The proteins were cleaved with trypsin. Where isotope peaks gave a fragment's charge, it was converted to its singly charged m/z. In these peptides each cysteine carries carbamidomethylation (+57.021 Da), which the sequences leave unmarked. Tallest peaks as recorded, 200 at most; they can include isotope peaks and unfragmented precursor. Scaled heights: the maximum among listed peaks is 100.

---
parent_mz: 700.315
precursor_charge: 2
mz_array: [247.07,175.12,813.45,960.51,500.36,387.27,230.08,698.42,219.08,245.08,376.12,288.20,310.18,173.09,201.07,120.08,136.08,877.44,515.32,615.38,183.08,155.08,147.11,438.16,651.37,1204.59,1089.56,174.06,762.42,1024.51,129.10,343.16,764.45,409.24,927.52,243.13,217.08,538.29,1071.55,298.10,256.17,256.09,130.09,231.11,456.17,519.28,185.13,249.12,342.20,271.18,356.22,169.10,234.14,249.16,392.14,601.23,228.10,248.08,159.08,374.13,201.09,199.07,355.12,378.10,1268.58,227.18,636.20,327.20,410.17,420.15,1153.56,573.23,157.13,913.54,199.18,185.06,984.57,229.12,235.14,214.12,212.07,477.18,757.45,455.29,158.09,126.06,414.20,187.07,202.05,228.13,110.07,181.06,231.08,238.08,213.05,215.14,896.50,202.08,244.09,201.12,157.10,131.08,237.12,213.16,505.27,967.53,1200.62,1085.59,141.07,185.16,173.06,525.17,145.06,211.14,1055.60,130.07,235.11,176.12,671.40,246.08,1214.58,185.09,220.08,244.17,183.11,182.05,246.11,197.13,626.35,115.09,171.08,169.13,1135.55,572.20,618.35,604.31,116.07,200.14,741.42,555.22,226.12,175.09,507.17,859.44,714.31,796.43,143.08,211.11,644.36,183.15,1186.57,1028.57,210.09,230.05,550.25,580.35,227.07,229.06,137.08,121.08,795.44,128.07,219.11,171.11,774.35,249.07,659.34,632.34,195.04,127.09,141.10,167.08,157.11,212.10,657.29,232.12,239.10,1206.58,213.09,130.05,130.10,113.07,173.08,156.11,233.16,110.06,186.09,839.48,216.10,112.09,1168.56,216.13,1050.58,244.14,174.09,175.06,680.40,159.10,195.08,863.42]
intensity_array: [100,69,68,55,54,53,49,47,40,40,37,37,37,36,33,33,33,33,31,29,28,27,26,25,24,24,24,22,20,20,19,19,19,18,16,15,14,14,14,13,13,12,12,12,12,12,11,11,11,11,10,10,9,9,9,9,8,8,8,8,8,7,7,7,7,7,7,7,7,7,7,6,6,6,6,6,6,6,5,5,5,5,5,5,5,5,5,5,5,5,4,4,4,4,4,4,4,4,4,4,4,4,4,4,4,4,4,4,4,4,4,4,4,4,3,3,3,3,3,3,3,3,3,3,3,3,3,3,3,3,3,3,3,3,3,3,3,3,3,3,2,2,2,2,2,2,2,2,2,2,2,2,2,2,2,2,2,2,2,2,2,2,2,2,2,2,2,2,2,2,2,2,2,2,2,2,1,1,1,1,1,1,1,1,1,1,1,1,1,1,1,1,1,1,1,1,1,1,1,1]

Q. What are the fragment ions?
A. {"175.12": "y1 +R", "288.20": "y2 +I", "387.27": "y3 +V", "500.36": "y4 +I", "615.38": "y5 +D", "762.42": "y6 +M[Oxidation]", "877.44": "y7 +D", "1024.51": "y8 +F", "1153.56": "y9 +E", "1268.58": "y10 +D", "247.07": "b2 +MD", "376.12": "b3 +E", "157.11": "y1-H2O", "158.09": "y1-NH3", "271.18": "y2-NH3", "698.42": "y6-CH4SO", "813.45": "y7-CH4SO", "859.44": "y7-H2O", "960.51": "y8-CH4SO", "1089.56": "y9-CH4SO", "1135.55": "y9-H2O", "1204.59": "y10-CH4SO", "229.06": "b2-H2O", "219.08": "a2", "374.13": "DEF-H2O internal", "378.10": "DM[Oxidation]D internal", "392.14": "DEF internal", "525.17": "FDM[Oxidation]D internal", "112.09": "immonium R-NH3", "120.08": "immonium F", "121.08": "immonium F iso1", "176.12": "y1 iso1", "220.08": "a2 iso1", "248.08": "b2 iso1"}

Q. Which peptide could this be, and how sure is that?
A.
1. MDEFDM[Oxidation]DIVIR, 0.99

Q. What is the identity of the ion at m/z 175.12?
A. m/z 175.12 is identified as y1, representing the last residue (R), charge 1+.

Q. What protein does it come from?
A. Cyclic GMP-AMP synthase-like receptor (LOC118261912, A0A2H1W736, Spodoptera frugiperda), residues 74 to 84; the same sequence is also encoded elsewhere (other genes: 1).